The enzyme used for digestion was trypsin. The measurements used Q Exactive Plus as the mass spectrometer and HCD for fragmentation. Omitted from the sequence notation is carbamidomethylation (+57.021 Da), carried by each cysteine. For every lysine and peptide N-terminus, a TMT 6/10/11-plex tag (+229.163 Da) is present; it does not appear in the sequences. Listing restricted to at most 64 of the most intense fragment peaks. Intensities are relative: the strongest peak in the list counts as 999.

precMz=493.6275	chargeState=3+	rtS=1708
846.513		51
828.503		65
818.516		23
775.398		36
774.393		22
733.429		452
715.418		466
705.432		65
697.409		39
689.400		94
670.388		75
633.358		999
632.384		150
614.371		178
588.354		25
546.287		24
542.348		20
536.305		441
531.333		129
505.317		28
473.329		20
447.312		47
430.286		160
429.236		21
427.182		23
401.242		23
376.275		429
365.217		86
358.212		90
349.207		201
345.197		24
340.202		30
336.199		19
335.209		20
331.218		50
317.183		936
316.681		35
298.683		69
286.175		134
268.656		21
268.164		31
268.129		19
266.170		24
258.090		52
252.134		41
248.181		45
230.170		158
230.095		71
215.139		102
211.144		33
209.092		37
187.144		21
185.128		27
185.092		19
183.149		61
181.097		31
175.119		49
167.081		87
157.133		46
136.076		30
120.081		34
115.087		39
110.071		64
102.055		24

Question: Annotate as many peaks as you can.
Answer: 376.275 (y1); 536.305 (y2); 268.656 (y2^2+); 633.358 (y3); 317.183 (y3^2+); 331.218 (b1); 430.286 (b2); 531.333 (b3); 632.384 (b4); 733.429 (b5); 846.513 (b6); 614.371 (b4-H2O); 715.418 (b5-H2O); 828.503 (b6-H2O); 705.432 (a5); 818.516 (a6); 183.149 (int. IP-CO); 187.144 (int. TI-CO); 211.144 (int. IP); 215.139 (int. TI); 230.095 (int. PC-CO); 258.090 (int. PC); 230.170 (cleaved tag)

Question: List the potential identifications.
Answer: TVTTTIPCK, near certain, 99%

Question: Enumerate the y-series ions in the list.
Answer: y1, y2 and y3.